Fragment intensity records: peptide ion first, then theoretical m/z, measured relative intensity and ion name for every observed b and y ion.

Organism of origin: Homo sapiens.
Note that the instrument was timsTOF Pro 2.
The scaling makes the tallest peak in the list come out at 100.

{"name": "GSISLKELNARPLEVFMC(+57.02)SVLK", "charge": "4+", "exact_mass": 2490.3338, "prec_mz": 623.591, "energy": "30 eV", "data": [[345.18, 34, "b_4"], [369.19, 40, "y_6^2"], [442.72, 31, "y_7^2"], [446.30, 34, "y_4"], [458.26, 37, "b_5"], [492.26, 21, "y_8^2"], [585.34, 38, "b_11^2"], [606.33, 30, "y_5"], [690.40, 44, "b_13^2"], [737.37, 100, "y_6"], [754.93, 99, "b_14^2"], [775.42, 23, "y_13^2"], [804.46, 51, "b_15^2"], [828.48, 13, "b_8"], [832.44, 19, "y_14^2"], [877.99, 32, "b_16^2"], [884.44, 58, "y_7"], [888.98, 33, "y_15^2"], [953.50, 14, "y_16^2"], [983.51, 19, "y_8"], [1017.55, 42, "y_17^2"], [1067.05, 22, "b_19^2"], [1117.61, 4, "y_19^2"], [1169.66, 20, "b_11"]]}

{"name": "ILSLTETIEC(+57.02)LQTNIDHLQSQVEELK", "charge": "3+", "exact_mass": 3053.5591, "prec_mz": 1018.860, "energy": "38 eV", "data": [[314.21, 69, "b_3"], [427.29, 48, "b_4"], [518.28, 78, "y_4"], [528.34, 52, "b_5"], [605.82, 51, "y_10^2"], [657.38, 23, "b_6"], [758.43, 56, "b_7"], [776.90, 63, "y_13^2"], [827.43, 100, "y_14^2"], [832.44, 56, "y_7"], [871.51, 45, "b_8"], [948.00, 47, "y_16^2"], [991.50, 60, "b_17^2"], [1000.56, 35, "b_9"], [1028.01, 32, "y_17^2"], [1073.58, 25, "y_9"], [1092.53, 49, "y_18^2"], [1149.08, 53, "y_19^2"], [1199.60, 85, "y_20^2"], [1264.12, 87, "y_21^2"], [1273.67, 33, "b_11"], [1314.64, 33, "y_22^2"], [1371.19, 71, "y_23^2"], [1414.70, 46, "y_24^2"]]}

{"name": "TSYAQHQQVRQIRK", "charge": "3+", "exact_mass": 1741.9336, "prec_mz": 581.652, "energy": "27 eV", "data": [[352.15, 29, "b_3"], [464.30, 52, "y_7^2"], [528.33, 39, "y_8^2"], [596.85, 70, "y_9^2"], [660.88, 45, "y_10^2"], [664.33, 23, "b_11^2"], [696.40, 100, "y_11^2"], [720.87, 33, "b_12^2"], [777.93, 74, "y_12^2"], [821.45, 23, "y_13^2"], [1043.49, 22, "b_9"]]}

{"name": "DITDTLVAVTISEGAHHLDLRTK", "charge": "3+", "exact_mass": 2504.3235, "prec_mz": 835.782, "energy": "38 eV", "data": [[229.12, 52, "b_2"], [330.17, 72, "b_3"], [517.35, 95, "y_4"], [546.24, 57, "b_5"], [659.32, 48, "b_6"], [682.36, 75, "y_12^2"], [738.90, 100, "y_13^2"], [745.46, 44, "y_6"], [758.39, 51, "b_7"], [789.42, 23, "y_14^2"], [829.43, 25, "b_8"], [838.96, 7, "y_15^2"], [874.48, 68, "y_16^2"], [924.01, 95, "y_17^2"], [980.55, 58, "y_18^2"], [1019.57, 30, "y_8"], [1029.55, 32, "b_10"], [1031.08, 60, "y_19^2"], [1088.59, 37, "y_20^2"], [1139.11, 64, "y_21^2"], [1363.71, 30, "y_12"], [1676.91, 6, "y_15"]]}

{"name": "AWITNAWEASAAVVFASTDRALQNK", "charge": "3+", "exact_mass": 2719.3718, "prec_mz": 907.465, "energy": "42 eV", "data": [[258.12, 100, "b_2"], [371.21, 95, "b_3"], [472.26, 38, "b_4"], [586.30, 55, "b_5"], [657.34, 28, "b_6"], [724.90, 48, "y_13^2"], [729.44, 61, "y_6"], [839.45, 100, "y_16^2"], [843.41, 48, "b_7"], [874.97, 42, "y_17^2"], [939.49, 63, "y_18^2"], [1032.53, 60, "y_19^2"], [1032.54, 92, "y_9"], [1068.05, 64, "y_20^2"], [1103.58, 49, "y_10"], [1125.07, 39, "y_21^2"], [1175.59, 62, "y_22^2"], [1232.14, 56, "y_23^2"], [1250.65, 28, "y_11"], [1349.72, 28, "y_12"], [1448.79, 36, "y_13"]]}

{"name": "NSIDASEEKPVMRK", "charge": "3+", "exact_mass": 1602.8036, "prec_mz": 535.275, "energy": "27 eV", "data": [[315.17, 16, "b_3"], [315.69, 31, "y_5^2"], [430.19, 21, "b_4"], [434.25, 25, "y_3"], [444.26, 27, "y_7^2"], [552.30, 23, "y_9^2"], [587.82, 62, "y_10^2"], [630.38, 35, "y_5"], [645.33, 52, "y_11^2"], [701.87, 100, "y_12^2"], [745.39, 32, "y_13^2"], [758.47, 9, "y_6"], [887.51, 15, "y_7"], [974.44, 22, "b_9"], [1016.56, 15, "y_8"], [1103.59, 14, "y_9"], [1289.65, 15, "y_11"]]}

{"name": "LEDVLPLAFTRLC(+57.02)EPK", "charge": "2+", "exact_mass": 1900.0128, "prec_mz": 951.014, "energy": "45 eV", "data": [[358.16, 100, "b_3"], [457.23, 74, "b_4"], [533.24, 33, "y_4"], [570.31, 69, "b_5"], [667.37, 83, "b_6"], [780.45, 66, "b_7"], [802.42, 27, "y_6"], [851.49, 8, "b_8"], [1050.54, 59, "y_8"], [1121.58, 63, "y_9"], [1331.71, 90, "y_11"], [1368.79, 45, "b_12"], [1444.80, 73, "y_12"], [1543.87, 24, "y_13"], [1657.86, 18, "b_14"], [1658.89, 69, "y_14"]]}

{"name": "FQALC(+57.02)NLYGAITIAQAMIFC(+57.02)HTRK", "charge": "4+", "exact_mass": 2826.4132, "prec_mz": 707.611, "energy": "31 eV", "data": [[347.17, 40, "b_3"], [404.26, 24, "y_3"], [424.71, 54, "y_6^2"], [460.26, 77, "b_4"], [541.32, 32, "y_4"], [582.29, 26, "y_9^2"], [620.29, 30, "b_5"], [646.32, 20, "y_10^2"], [681.84, 100, "y_11^2"], [701.35, 29, "y_5"], [734.33, 27, "b_6"], [738.38, 48, "y_12^2"], [788.91, 66, "y_13^2"], [845.45, 29, "y_14^2"], [847.41, 71, "b_7"], [848.42, 21, "y_6"], [880.97, 39, "y_15^2"], [909.48, 69, "y_16^2"], [961.50, 18, "y_7"], [991.01, 37, "y_17^2"], [1010.48, 22, "b_8"], [1047.55, 41, "y_18^2"], [1067.50, 25, "b_9"], [1092.54, 12, "y_8"], [1138.54, 29, "b_10"], [1163.58, 29, "y_9"], [1291.64, 22, "y_10"], [1362.68, 44, "y_11"]]}

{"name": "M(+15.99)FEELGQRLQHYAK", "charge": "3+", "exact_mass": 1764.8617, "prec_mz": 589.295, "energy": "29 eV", "data": [[295.11, 56, "b_2"], [381.21, 40, "y_3"], [424.15, 36, "b_3"], [458.26, 56, "y_7^2"], [518.27, 36, "y_4"], [550.80, 84, "y_9^2"], [553.20, 33, "b_4"], [607.34, 43, "y_10^2"], [666.28, 34, "b_5"], [671.86, 100, "y_11^2"], [693.34, 43, "b_11^2"], [736.39, 43, "y_12^2"], [759.41, 23, "y_6"], [774.87, 39, "b_12^2"], [809.92, 60, "y_13^2"], [1120.55, 24, "b_9"]]}

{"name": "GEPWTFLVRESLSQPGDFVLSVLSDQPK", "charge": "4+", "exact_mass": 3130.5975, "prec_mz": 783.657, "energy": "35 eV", "data": [[470.20, 43, "b_4"], [487.25, 67, "y_4"], [571.25, 57, "b_5"], [574.28, 94, "y_5"], [687.37, 64, "y_6"], [751.40, 100, "y_14^2"], [751.89, 40, "b_13^2"], [786.44, 26, "y_7"], [815.91, 47, "b_14^2"], [831.40, 30, "b_7"], [873.47, 43, "y_8"], [930.47, 13, "b_8"], [959.00, 51, "y_18^2"], [986.55, 13, "y_9"], [1073.53, 39, "b_19^2"], [1085.62, 52, "y_10"], [1232.69, 41, "y_11"], [1331.71, 19, "y_24^2"], [1404.74, 18, "y_13"], [1444.73, 21, "b_26^2"]]}

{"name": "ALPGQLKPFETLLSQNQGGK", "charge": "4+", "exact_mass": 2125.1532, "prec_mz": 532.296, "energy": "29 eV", "data": [[503.26, 75, "y_5"], [631.32, 100, "y_6"], [718.35, 100, "y_7"], [831.43, 45, "y_8"], [1182.65, 49, "b_11"]]}

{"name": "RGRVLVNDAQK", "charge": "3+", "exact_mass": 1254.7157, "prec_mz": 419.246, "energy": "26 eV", "data": [[346.21, 29, "y_3"], [370.23, 40, "b_3"], [398.25, 46, "b_7^2"], [455.76, 86, "b_8^2"], [491.28, 100, "b_9^2"], [555.31, 43, "b_10^2"], [575.28, 32, "y_5"]]}